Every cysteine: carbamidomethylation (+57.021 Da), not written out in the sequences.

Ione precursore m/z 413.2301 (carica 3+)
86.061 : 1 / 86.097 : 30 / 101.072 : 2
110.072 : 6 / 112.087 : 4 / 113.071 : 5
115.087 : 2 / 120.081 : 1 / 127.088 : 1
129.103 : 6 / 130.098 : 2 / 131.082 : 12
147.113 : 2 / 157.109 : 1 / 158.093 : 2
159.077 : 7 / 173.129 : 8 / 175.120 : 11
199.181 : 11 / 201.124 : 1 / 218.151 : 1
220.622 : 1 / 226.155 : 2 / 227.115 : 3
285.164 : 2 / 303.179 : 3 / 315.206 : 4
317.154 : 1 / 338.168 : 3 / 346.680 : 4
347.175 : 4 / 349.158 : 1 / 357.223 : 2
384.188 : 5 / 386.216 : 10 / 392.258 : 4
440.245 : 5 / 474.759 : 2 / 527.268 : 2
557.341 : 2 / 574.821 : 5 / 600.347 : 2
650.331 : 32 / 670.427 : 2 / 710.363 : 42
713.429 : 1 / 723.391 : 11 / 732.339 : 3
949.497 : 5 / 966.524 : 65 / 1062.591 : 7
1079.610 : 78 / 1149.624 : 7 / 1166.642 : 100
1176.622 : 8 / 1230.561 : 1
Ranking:
  ASISRPVSHQR (prob. 99%)
Chemical formula: C51H88N20O16
Calculated mass: 1236.6687 Da
Share of listed intensity explained: 68%
Backbone bonds with an ion: 8 of 10
Measured neutral mass: 1236.668 Da
Peak labels:
y(1): 175.120
y(2): 303.179
y(3)++: 220.622
y(4): 527.268
y(6): 723.391
y(8): 966.524
y(9): 1079.610
y(10): 1166.642
b(2): 159.077
y(1)-H2O: 157.109
y(1)-NH3: 158.093
y(8)-NH3: 949.497
y(8)-H2O++: 474.759
y(9)-NH3: 1062.591
y(10)-NH3: 1149.624
y(10)-H2O++: 574.821
a(2): 131.082
internal-SI-CO: 173.129
internal-SI: 201.124
internal-ISR: 357.223
L/I immonium: 86.097
Q immonium: 101.072
H immonium: 110.072
R-NH3 immonium: 112.087

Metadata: Species sampled: Enterobacter cloacae. Recorded for this sample: strain: ATCC 23355; material: cell lysate; extract: streptavidin enrichment of click-labelled proteins. Protease: trypsin. The mass spectrometer used for acquisition was Q Exactive Plus. Fragments with a clear isotope pattern were recalculated as singly charged ions.